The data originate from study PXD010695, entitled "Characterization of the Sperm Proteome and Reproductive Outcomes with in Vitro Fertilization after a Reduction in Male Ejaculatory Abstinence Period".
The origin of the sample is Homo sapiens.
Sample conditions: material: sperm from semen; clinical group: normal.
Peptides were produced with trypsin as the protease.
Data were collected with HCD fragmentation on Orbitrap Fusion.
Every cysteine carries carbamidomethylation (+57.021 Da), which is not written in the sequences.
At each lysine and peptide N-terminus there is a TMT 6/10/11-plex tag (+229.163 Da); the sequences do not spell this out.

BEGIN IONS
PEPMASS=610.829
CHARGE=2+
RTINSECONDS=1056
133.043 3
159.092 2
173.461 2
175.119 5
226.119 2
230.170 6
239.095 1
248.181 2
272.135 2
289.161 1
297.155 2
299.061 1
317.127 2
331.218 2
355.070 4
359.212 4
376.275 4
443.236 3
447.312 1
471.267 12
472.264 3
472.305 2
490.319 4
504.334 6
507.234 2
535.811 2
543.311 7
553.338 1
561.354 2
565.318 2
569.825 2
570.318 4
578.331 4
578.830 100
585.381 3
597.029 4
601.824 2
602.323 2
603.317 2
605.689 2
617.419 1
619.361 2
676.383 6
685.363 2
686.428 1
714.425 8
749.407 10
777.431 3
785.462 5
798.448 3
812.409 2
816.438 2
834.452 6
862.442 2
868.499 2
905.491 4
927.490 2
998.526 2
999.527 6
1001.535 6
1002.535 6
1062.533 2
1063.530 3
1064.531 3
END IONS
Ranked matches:
- EILEAM[Oxidation]NR (strong, 90%)
Modifications: oxidation on M6
Molecular formula: C48[13C]4H90N13[15N]O17S
Calculated monoisotopic mass: 1219.6434 Da
Cleavages seen: 6 of 7
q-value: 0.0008
From protein: Glycerol kinase 2 (GK2, Q14410)
Location: 406-413
Taxon: Homo sapiens
Stretches of unproven order: none
Assigned peaks:
  578.83 p-CH4SO++
  714.43 b4
  230.17 tag ion
  785.46 b5
  175.12 y1
  359.21 b1
  585.38 b3
  443.24 y4-CH4SO
  798.45 y7-CH4SO
  602.32 p-NH3++
  868.50 b6-CH4SO
  601.82 p-H2O++
  272.14 y2-NH3
  862.44 y7
  331.22 a1
  685.36 y6-CH4SO
  507.23 y4
  289.16 y2
  686.43 a4